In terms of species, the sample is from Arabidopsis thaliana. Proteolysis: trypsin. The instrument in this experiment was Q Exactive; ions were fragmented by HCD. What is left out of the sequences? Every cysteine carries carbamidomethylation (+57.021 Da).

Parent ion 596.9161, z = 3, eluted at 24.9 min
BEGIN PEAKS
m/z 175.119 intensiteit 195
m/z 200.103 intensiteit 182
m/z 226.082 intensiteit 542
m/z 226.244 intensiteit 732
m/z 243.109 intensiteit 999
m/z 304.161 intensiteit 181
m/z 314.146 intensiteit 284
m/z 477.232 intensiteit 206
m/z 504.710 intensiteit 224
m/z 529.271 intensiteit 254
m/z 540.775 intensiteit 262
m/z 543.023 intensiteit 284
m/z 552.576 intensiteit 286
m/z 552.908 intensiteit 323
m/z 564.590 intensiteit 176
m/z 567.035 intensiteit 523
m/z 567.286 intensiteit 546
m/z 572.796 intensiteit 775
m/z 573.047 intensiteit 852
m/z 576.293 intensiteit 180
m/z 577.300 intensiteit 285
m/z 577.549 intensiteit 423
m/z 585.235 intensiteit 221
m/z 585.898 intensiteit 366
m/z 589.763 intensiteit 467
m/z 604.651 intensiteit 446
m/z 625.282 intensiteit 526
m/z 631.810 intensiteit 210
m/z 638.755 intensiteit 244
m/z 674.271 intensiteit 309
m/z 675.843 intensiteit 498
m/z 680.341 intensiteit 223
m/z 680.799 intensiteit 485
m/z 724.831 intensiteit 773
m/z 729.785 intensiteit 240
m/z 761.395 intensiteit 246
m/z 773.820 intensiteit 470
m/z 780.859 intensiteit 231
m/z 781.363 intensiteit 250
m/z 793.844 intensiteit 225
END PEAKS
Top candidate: NQAQAGLGEGS[+79.9663]PKS[+79.9663]ER (90%)
Modified residues: phosphorylation on S11 and phosphorylation on S14; Elemental formula: C65H111N23O32P2; Calculated monoisotopic mass: 1787.7241 Da; Error: +1.3 ppm; Share of listed intensity explained: 36%; Bonds covered: 6 of 15; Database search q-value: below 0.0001; Neutral mass: 1787.726 Da; Order taken from the database: N1-Q2, G6-S14
Peak identities: 175.12: y1; 226.08: b2-NH3; 243.11: b2; 304.16: y2; 314.15: b3; 504.71: y9-H3PO4++; 589.76: y11-H3PO4++; 625.28: y12-H3PO4++; 638.76: y11++; 674.27: y12++; 724.83: y14-H3PO4++; 729.79: y13-NH3++; 773.82: y14++